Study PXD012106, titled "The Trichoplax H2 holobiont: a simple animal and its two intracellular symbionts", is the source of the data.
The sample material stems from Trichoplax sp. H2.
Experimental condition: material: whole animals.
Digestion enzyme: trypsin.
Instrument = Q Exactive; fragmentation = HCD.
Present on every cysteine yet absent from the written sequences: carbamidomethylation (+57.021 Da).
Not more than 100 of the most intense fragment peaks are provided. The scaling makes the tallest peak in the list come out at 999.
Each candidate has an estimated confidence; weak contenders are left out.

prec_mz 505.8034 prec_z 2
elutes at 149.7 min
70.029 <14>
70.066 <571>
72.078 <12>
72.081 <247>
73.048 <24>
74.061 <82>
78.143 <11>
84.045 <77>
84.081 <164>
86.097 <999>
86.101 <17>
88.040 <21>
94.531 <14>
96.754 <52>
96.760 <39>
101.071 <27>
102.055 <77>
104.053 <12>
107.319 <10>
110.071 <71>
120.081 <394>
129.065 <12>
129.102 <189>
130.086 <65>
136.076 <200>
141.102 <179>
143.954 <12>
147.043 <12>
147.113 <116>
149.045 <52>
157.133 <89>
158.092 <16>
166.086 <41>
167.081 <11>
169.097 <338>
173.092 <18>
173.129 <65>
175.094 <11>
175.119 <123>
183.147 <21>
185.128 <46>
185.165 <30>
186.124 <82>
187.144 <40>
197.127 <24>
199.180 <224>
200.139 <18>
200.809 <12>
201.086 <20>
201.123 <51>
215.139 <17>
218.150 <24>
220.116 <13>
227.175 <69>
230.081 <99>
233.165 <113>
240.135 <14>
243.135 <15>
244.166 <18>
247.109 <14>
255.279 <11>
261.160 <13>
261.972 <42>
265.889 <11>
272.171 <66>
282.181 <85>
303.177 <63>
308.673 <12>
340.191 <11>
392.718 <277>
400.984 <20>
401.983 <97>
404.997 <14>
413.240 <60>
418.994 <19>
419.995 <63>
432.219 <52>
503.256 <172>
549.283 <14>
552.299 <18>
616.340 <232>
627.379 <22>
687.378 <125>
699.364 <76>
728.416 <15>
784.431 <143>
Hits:
1) LLPAIAEAGR [high]
Chemical formula: C45H79N13O13; Theoretical neutral mass: 1009.5920 Da; Intensity explained: 56%; Bond coverage: 7 of 9; Protein: Dynein axonemal assembly factor 5 TPR repeats domain-containing protein (TRIADDRAFT_51538, B3RJP4); Protein positions: 578-587; Residues whose order the peaks leave open: A8-G9
Assignments: immonium P at 70.07, immonium E-H2O at 84.05, immonium L/I at 86.10, internal AG-CO at 101.07, immonium E at 102.06, internal AG at 129.07, internal PA-CO at 141.10, internal AI-CO at 157.13, y1-NH3 at 158.09, internal PA at 169.10, internal AE-CO at 173.09, y1 at 175.12, internal AI at 185.13, a2 at 199.18, internal AE at 201.09, b2 at 227.18, internal LPA at 282.18, y3 at 303.18, y6^2 at 308.67, y8^2 at 392.72, y4 at 432.22, y5 at 503.26, y6 at 616.34, y7 at 687.38, y8 at 784.43